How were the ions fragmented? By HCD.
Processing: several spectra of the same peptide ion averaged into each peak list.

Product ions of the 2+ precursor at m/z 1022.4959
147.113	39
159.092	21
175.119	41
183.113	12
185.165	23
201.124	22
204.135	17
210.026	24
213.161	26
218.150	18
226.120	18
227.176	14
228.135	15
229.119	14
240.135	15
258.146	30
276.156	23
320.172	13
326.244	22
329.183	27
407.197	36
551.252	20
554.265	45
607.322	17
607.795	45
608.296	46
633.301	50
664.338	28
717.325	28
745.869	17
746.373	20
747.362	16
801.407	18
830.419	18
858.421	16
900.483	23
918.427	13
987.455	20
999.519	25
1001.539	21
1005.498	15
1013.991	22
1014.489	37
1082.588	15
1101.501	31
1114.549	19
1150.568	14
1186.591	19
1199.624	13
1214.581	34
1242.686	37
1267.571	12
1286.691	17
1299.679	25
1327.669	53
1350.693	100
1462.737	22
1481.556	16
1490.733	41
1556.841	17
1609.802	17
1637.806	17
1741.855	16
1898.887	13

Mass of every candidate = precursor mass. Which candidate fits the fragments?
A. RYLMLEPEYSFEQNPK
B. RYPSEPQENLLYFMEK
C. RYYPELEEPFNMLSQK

B. Matches among the b and y ions: 2 for A, 19 for B and 2 for C.

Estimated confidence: 0.99
Ions assigned: 147.11 y1, 226.12 int(PQ), 227.18 int(LL), 228.14 int(NL), 258.15 y2-H2O, 276.16 y2, 320.17 b2, 407.20 y3, 551.25 b9^2, 554.27 y4, 607.80 b10^2, 608.30 b10^2 iso1, 633.30 b5, 664.34 b11^2, 717.33 y5, 745.87 b12^2, 746.37 b12^2 iso1, 830.42 y6, 987.46 b8, 1013.99 precursor-NH3^2, 1014.49 precursor-NH3^2 iso1, 1101.50 b9, 1186.59 y9, 1214.58 b10, 1299.68 a11, 1327.67 b11, 1462.74 a12, 1490.73 b12, 1609.80 a13, 1637.81 b13